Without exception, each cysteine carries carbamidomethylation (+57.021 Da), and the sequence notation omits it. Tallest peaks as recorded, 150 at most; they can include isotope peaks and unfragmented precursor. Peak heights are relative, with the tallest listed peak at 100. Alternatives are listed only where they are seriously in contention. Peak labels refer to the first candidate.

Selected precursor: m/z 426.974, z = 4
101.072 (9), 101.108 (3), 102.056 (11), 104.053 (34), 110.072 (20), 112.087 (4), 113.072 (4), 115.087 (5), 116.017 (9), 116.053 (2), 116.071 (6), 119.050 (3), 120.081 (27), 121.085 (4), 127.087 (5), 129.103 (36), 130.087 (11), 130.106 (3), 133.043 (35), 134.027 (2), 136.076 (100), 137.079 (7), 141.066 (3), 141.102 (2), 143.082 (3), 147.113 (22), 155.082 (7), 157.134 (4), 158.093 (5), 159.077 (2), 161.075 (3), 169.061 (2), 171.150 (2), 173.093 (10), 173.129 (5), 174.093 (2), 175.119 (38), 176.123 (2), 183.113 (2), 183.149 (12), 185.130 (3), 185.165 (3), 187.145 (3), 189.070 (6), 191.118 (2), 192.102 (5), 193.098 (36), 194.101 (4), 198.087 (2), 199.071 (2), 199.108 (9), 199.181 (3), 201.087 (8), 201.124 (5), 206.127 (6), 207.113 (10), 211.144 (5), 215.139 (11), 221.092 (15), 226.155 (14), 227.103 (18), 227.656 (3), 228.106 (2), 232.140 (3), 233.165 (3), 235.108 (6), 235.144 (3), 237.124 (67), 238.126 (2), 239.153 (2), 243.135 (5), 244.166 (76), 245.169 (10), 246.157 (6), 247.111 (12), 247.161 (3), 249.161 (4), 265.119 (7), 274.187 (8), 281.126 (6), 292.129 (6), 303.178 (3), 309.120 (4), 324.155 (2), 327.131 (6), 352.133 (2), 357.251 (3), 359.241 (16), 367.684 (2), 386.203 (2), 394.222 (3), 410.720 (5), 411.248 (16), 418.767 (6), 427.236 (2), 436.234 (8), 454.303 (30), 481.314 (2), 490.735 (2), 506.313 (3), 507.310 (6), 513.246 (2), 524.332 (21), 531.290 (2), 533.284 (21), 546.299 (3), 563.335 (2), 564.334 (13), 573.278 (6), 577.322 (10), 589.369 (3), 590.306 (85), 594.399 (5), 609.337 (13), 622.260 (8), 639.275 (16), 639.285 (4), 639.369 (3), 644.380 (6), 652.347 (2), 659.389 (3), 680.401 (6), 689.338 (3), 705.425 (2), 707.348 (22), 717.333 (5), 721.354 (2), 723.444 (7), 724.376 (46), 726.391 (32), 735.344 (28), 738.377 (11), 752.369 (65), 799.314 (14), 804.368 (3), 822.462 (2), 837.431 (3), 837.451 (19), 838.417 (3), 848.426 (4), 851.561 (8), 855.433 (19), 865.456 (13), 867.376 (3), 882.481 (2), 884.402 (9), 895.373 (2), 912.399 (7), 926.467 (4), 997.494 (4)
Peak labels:
  147.113 y1 +K
  244.166 y2 +P
  357.251 y3 +L
  454.303 y4 +P
  227.656 y4(2+)
  680.401 y6 +PE
  639.285 b6
  752.369 b7 +I
  865.456 b8 +I
  513.246 b9(2+) +C
  129.103 y1-18
  130.087 y1-17
  226.155 y2-18
  622.260 b6-17
  735.344 b7-17
  367.684 b7-18(2+)
  848.426 b8-17
  724.376 a7
  324.155 int PEP
  101.108 immonium K
  102.056 immonium E
  110.072 immonium H
  133.043 immonium C(cam)
  130.106 y1-18 M+1
  245.169 y2 M+1
Best match: HKDSGNIICPEPLPK
Chance of being right: 99%
Mods: only the fixed ones; Share of listed intensity explained: 29%; Bond coverage: 8 of 14; Source protein: Flagellum targeting protein kharon1 (Tb10.6k15.1500, Q38A80); Protein positions: 193-207; Order not shown by the fragments: H1-N6, P10-E11

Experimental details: Sample: Trypanosoma brucei. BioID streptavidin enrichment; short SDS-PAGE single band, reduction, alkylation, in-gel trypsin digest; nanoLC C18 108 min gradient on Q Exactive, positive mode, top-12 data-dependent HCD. Conditions of this sample: material: cells; time: bloodstream form. Proteolysis was carried out with trypsin. The experiment used Q Exactive as its mass spectrometer. Where isotope peaks gave a fragment's charge, it was converted to its singly charged m/z.